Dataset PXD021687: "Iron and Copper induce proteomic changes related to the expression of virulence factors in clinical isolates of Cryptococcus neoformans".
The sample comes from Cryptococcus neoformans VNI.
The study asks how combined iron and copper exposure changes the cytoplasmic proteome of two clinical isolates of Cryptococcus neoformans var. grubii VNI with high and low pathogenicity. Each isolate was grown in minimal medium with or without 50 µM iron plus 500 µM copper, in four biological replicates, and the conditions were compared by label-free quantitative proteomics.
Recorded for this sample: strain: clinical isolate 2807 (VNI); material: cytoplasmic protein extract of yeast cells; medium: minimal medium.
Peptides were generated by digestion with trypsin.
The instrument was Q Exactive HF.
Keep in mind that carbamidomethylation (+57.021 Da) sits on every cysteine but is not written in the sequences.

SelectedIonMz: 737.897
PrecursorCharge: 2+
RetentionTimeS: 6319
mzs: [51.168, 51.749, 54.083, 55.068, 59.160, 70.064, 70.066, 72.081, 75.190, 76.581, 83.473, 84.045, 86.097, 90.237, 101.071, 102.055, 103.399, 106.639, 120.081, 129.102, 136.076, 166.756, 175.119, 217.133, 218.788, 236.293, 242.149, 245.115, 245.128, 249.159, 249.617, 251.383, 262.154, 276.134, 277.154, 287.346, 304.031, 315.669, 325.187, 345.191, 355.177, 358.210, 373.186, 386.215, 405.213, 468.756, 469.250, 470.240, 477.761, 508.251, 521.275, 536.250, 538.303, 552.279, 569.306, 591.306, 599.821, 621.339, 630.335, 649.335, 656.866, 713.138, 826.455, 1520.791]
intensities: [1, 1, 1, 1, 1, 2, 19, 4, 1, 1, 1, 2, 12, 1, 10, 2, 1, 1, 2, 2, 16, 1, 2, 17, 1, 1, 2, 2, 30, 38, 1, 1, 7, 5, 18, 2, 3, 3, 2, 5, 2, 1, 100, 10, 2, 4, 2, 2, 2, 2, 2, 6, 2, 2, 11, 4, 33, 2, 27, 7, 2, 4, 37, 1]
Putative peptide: YLPFQPVPFPNR, 99%
PTMs: none
Explained intensity: 85%
Bond coverage: 6 of 11
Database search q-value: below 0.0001
Protein: 2-isopropylmalate synthase (CNAG_05496, J9VZR6)
Position in protein: 11-22
Peak annotations: 70.066: P immonium; 72.081: V immonium; 84.045: Q-NH3 immonium; 86.097: L/I immonium; 101.071: Q immonium; 120.081: F immonium; 136.076: Y immonium; 175.119: y1; 217.133: internal PF-CO; 245.128: internal PF; 249.159: a2; 276.134: internal FQ; 277.154: b2; 325.187: internal QPV; 358.210: internal LPF; 373.186: internal PFQ; 386.215: y3; 469.250: y8-NH3++; 470.240: internal PFQP; 477.761: y8++; 521.275: b4; 538.303: internal PVPFP; 569.306: internal PFQPV; 591.306: y10-NH3++; 599.821: y10++; 621.339: a5; 630.335: y5; 649.335: b5; 826.455: y7